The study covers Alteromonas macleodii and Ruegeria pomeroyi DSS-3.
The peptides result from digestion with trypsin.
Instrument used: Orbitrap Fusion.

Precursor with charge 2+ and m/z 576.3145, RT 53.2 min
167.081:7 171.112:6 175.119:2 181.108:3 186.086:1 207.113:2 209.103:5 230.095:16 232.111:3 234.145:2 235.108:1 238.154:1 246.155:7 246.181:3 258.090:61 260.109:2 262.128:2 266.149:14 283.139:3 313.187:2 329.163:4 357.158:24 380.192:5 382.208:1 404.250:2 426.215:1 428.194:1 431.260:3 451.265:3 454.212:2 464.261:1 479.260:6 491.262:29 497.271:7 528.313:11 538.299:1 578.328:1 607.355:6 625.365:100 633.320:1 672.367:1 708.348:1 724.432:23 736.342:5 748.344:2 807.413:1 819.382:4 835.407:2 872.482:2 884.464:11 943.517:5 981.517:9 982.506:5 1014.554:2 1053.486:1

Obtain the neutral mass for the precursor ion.
The neutral mass is 1150.614 Da, from (m/z − 1.00728) × 2.

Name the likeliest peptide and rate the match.
AVPC[Carbamidomethyl]VPPGQVK
Estimated confidence: secure
Other candidates: none close

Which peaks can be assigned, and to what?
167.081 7 ?
171.112 6 b2
175.119 2 ?
181.108 3 ?
186.086 1 int. GQ
207.113 2 ?
209.103 5 ?
230.095 16 int. PC[Carbamidomethyl]-CO
232.111 3 ?
234.145 2 ?
235.108 1 ?
238.154 1 ?
246.155 7 ?
246.181 3 y2
258.090 61 int. PC[Carbamidomethyl]
260.109 2 ?
262.128 2 ?
266.149 14 ?
283.139 3 int. PGQ
313.187 2 y6++
329.163 4 ?
357.158 24 int. VPC[Carbamidomethyl]
380.192 5 int. PPGQ
382.208 1 int. PGQV
404.250 2 ?
426.215 1 ?
428.194 1 b4
431.260 3 y4
451.265 3 ?
454.212 2 int. PC[Carbamidomethyl]VP
464.261 1 ?
479.260 6 int. PPGQV
491.262 29 y9++
497.271 7 ?
528.313 11 y5
538.299 1 ?
578.328 1 ?
607.355 6 ?
625.365 100 y6
633.320 1 ?
672.367 1 ?
708.348 1 ?
724.432 23 y7
736.342 5 ?
748.344 2 ?
807.413 1 ?
819.382 4 ?
835.407 2 ?
872.482 2 ?
884.464 11 y8
943.517 5 ?
981.517 9 y9
982.506 5 ?
1014.554 2 ?
1053.486 1 ?

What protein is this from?
Excinuclease ABC subunit A (SPO2213a, V5V0K4, Ruegeria pomeroyi), residues 61 to 71.

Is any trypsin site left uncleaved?
None present.